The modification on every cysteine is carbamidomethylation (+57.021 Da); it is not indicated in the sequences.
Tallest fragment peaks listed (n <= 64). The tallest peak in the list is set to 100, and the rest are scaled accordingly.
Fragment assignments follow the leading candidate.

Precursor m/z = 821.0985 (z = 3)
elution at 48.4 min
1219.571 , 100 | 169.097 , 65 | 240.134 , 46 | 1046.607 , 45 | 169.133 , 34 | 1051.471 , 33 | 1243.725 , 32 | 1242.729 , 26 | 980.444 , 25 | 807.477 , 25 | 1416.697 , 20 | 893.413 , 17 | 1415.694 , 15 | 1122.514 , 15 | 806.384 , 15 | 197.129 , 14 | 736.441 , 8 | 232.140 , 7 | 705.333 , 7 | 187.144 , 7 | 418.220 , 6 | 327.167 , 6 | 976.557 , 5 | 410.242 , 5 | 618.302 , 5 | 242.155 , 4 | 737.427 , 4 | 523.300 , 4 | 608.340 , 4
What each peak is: int. AP at 169.097 | int. PV-CO at 169.133 | int. PV at 197.129 | y2 at 232.140 | int. PAA at 240.134 | int. PAAS at 327.167 | int. PAAVA at 410.242 | y3 at 418.220 | y5 at 618.302 | y6 at 705.333 | b8 at 736.441 | y7 at 806.384 | b9 at 807.477 | y8 at 893.413 | y9 at 980.444 | b12 at 1046.607 | y10 at 1051.471 | y11 at 1122.514 | y12 at 1219.571 | b14 at 1242.729 | b14 13C at 1243.725 | y14 at 1415.694 | y14 13C at 1416.697
Best candidate: KAPTPAAVAPAAPVPAASSTSAEWGR [0.99]
Modifications: none
Molecular formula: C109H173N31O34
Calculated mass: 2460.2761 Da
Error: -1.0 ppm
Explained intensity: 95%
Backbone bonds with an ion: 13 of 25
Observed mass: 2460.274 Da

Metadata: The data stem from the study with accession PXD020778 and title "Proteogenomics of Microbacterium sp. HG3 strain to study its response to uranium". The sample material stems from Microbacterium sp. Sample details: strain: HG3. The digestion used trypsin. These spectra were measured on Q Exactive HF.